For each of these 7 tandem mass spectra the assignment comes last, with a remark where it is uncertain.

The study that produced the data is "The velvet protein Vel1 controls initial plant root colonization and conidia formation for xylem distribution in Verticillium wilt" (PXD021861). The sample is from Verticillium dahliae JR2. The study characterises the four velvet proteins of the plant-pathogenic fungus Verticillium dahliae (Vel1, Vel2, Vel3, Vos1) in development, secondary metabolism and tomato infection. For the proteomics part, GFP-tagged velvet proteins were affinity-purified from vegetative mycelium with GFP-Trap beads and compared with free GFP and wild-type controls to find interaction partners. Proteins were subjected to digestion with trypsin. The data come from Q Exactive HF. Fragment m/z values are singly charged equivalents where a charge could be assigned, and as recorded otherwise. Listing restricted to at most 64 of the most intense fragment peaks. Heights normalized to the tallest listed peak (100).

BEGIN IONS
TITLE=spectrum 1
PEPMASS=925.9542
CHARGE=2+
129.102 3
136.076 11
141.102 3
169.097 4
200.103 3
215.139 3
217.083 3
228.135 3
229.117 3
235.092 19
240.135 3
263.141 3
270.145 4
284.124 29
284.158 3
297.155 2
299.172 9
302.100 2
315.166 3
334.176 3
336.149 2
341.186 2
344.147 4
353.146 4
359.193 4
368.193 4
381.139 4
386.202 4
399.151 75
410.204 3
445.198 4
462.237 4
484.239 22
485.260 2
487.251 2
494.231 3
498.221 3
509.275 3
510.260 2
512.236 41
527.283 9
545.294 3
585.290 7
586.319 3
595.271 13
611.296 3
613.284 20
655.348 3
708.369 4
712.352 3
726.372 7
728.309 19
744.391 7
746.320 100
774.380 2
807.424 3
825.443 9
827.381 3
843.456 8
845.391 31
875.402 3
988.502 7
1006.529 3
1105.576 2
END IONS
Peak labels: 136.076: immonium Y; 141.102: internal PA-CO; 169.097: internal PA; 200.103: internal QA; 215.139: internal IT; 217.083: y2-H2O+; 228.135: internal VQ; 229.117: internal DL; 235.092: y2+; 240.135: b3-H2O+; 263.141: internal VY; 284.124: internal PAD; 297.155: internal SVQ-H2O; 299.172: internal VQA; 302.100: internal ADD; 315.166: internal SVQ; 334.176: internal AVY; 341.186: b4-H2O+; 344.147: internal DDL; 359.193: b4+; 386.202: internal SVQA; 399.151: internal PADD; 445.198: y4-H2O+; 462.237: internal QAVY; 512.236: internal PADDL; 527.283: b6-H2O+; 545.294: b6+; 613.284: internal PADDLT; 655.348: b7-H2O+; 726.372: b8-H2O+; 728.309: y7-H2O+; 744.391: b8+; 746.320: y7+; 825.443: b9-H2O+; 827.381: y8-H2O+; 843.456: b9+; 845.391: y8+; 988.502: b10-H2O+; 1006.529: b10+; 1105.576: b11+
Possible peptides: {"GSITSVQAVYVPADDLTD": 0.90}
Molecular formula: C80H127N19O31 | Precursor mass error: -0.4 ppm | Backbone bonds with an ion: 7 of 17

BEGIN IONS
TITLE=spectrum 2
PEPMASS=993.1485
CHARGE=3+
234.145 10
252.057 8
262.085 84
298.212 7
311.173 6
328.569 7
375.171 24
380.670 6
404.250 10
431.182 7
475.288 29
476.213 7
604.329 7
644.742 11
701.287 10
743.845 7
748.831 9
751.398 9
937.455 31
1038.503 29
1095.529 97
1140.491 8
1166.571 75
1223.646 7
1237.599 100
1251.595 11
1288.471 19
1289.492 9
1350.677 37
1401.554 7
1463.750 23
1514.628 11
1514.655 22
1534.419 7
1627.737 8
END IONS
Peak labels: 234.145: y2+; 262.085: b2+; 298.212: internal AIL; 311.173: b3-CH4SO+; 375.171: b3+; 404.250: y4+; 475.288: y5+; 476.213: b4+; 604.329: y6+; 751.398: y7+; 937.455: y9+; 1038.503: y10+; 1095.529: y11+; 1166.571: y12+; 1237.599: y13+; 1251.595: y25++; 1288.471: b12+; 1350.677: y14+; 1401.554: b13+; 1463.750: y15+; 1514.655: b14+; 1627.737: b15+
Possible peptides: {"NM[Oxidation]ITGTSQADC[Carbamidomethyl]AILIIAAGTGEFEAGISK plus a sodium ion in place of a proton (+21.982 Da), site not determined": 0.90}

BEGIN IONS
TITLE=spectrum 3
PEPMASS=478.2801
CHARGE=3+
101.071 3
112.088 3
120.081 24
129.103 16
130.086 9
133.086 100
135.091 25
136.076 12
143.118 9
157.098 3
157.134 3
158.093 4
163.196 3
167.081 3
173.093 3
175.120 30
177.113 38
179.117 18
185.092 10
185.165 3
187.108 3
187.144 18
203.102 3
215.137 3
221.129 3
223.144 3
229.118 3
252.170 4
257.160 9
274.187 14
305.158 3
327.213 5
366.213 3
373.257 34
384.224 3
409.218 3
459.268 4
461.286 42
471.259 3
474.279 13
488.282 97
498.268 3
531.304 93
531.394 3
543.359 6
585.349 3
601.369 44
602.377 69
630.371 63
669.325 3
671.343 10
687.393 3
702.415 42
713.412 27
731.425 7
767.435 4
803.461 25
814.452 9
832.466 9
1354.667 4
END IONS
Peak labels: 112.088: immonium R-NH3; 120.081: immonium F; 129.103: internal GV-CO; 157.098: internal GV; 158.093: y1-NH3+; 175.120: y1+; 185.092: internal TT-H2O; 187.144: internal TL-CO; 203.102: internal TT; 215.137: internal TL; 229.118: internal LD; 257.160: y2-NH3+; 274.187: y2+; 327.213: b2+; 366.213: b6++; 373.257: y3+; 471.259: y4-NH3+; 474.279: b3+; 488.282: y4+; 531.304: b4+; 601.369: y5+; 602.377: a5+; 630.371: b5+; 702.415: y6+; 713.412: b6-H2O+; 731.425: b6+; 803.461: y7+; 814.452: b7-H2O+; 832.466: b7+
Possible peptides: {"[Carbamidomethyl]-RLFGVTTLDVVR": 0.65}

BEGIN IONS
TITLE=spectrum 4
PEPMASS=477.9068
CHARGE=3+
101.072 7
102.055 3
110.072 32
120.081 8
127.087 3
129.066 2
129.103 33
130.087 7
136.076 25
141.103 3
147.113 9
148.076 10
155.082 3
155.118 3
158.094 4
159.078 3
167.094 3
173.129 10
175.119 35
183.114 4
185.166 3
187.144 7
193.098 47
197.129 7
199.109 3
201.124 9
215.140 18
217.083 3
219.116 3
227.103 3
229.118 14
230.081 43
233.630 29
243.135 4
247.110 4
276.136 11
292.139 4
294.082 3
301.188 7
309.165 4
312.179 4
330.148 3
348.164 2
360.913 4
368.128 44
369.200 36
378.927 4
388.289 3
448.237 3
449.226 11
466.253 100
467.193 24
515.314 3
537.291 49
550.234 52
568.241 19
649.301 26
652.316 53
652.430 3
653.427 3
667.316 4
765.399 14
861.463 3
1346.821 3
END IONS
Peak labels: 110.072: immonium H; 127.087: internal PG-CO; 136.076: immonium Y; 155.082: internal PG; 158.094: y1-NH3+; 173.129: internal VT-CO; 175.119: y1+; 183.114: internal VT-H2O; 193.098: a1+; 201.124: internal VT; 219.116: internal M[Oxidation]V-CO; 229.118: internal ID; 233.630: y4++; 247.110: internal M[Oxidation]V; 292.139: internal PGH; 312.179: y2+; 368.128: b2+; 369.200: y3+; 449.226: y4-NH3+; 466.253: y4+; 467.193: b3+; 537.291: y5+; 550.234: b4-H2O+; 568.241: b4+; 649.301: b5-H2O+; 652.316: y6+; 667.316: b5+; 765.399: y7+
Possible peptides: {"[Carbamidomethyl]-YM[Oxidation]VTVIDAPGHR": 0.90}
Molecular formula: C62H98N18O19S | Precursor mass error: +0.7 ppm | Backbone bonds with an ion: 10 of 11

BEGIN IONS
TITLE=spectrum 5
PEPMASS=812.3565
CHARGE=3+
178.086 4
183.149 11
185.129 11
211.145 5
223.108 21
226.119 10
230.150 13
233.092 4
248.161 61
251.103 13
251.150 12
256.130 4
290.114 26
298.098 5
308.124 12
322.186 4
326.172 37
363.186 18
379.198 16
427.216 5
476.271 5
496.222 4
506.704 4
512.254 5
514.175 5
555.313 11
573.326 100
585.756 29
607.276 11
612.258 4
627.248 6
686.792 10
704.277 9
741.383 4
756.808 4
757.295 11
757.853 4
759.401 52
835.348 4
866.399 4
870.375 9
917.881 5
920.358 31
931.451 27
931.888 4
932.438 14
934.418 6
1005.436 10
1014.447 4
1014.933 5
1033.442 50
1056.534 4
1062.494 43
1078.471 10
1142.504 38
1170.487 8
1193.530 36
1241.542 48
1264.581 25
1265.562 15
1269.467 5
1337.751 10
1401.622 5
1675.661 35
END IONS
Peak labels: 183.149: internal PL-CO; 211.145: internal PL; 223.108: a2+; 230.150: y2-H2O+; 233.092: b2-H2O+; 248.161: y2+; 251.103: b2+; 251.150: internal LH; 290.114: b3-H2O+; 298.098: internal C[Carbamidomethyl]H; 308.124: b3+; 322.186: internal LHA; 326.172: internal PLD; 363.186: y3+; 427.216: internal PLDT; 476.271: y4+; 512.254: internal DWPL; 514.175: internal C[Carbamidomethyl]HTD; 555.313: y5-H2O+; 573.326: y5+; 585.756: b10++; 612.258: b11-H2O++; 686.792: b12++; 704.277: b6+; 741.383: y6-H2O+; 757.853: y13++; 759.401: y6+; 920.358: b8+; 931.451: y8+; 934.418: y16++; 1005.436: y17-H2O++; 1014.447: y17++; 1033.442: b9+; 1062.494: y9+; 1142.504: a10+; 1170.487: b10+; 1193.530: y10+; 1241.542: b11+; 1264.581: y11+; 1401.622: y12+; 1675.661: b15+
Possible peptides: {"YSGVC[Carbamidomethyl]HTDLHAMMGDWPLDTK picked at isotope +1": 0.99}
Molecular formula: C105H156N28O33S3 | Backbone bonds with an ion: 16 of 20

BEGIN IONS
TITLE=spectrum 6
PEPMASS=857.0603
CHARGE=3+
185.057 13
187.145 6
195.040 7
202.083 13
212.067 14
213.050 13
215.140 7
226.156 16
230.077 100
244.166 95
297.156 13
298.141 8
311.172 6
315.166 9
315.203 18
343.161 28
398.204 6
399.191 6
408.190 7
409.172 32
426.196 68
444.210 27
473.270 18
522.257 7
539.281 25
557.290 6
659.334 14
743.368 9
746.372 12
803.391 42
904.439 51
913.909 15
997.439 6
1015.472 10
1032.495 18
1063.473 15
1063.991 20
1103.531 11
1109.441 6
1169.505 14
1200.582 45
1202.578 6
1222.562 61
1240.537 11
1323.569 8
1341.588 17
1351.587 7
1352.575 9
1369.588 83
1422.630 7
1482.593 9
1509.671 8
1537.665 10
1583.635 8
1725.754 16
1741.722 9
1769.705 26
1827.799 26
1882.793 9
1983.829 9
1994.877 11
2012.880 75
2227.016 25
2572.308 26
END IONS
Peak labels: 187.145: internal LT-CO; 202.083: a2+; 212.067: b2-H2O+; 213.050: b2-NH3+; 215.140: internal LT; 226.156: y2-H2O+; 230.077: b2+; 244.166: y2+; 297.156: internal PAQ; 315.166: a3+; 315.203: y3+; 343.161: b3+; 398.204: internal PAQT; 426.196: b4-H2O+; 444.210: b4+; 473.270: y5+; 539.281: b5-H2O+; 557.290: b5+; 659.334: y7+; 743.368: b6+; 746.372: y8+; 803.391: y9+; 904.439: y10+; 913.909: y19++; 1015.472: y11-NH3+; 1032.495: y11+; 1063.473: y21++; 1103.531: y12+; 1200.582: y13+; 1341.588: a12+; 1351.587: y14+; 1352.575: b12-NH3+; 1369.588: b12+; 1422.630: y15+; 1537.665: b14+; 1725.754: y18+; 1994.877: y20-H2O+; 2012.880: y20+; 2227.016: y22+
Possible peptides: {"DNLTLWTSSEAEPAQTGSGESAAPK with a sodium ion in place of a proton (+21.982 Da) (unlocalised)": 0.90}

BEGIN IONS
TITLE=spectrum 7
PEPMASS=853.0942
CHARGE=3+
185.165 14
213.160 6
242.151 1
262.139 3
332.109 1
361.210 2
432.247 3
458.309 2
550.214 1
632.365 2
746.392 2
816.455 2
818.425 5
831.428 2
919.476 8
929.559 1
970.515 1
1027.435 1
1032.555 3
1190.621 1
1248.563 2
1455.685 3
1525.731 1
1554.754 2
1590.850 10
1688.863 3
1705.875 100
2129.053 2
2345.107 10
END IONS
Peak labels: 185.165: a2+; 213.160: b2+; 262.139: y2+; 332.109: internal TDD; 361.210: y3+; 432.247: y4+; 632.365: y6+; 818.425: y8+; 919.476: y9+; 1032.555: y10+; 1190.621: y12+; 1455.685: y14+; 1525.731: b14+; 1554.754: y15+; 2129.053: y20+; 2345.107: y22+
Possible peptides: {"IVTDDAFLQVDQSAITGESLAVDK with a sodium ion in place of a proton (+21.982 Da); the site is not settled": 0.90}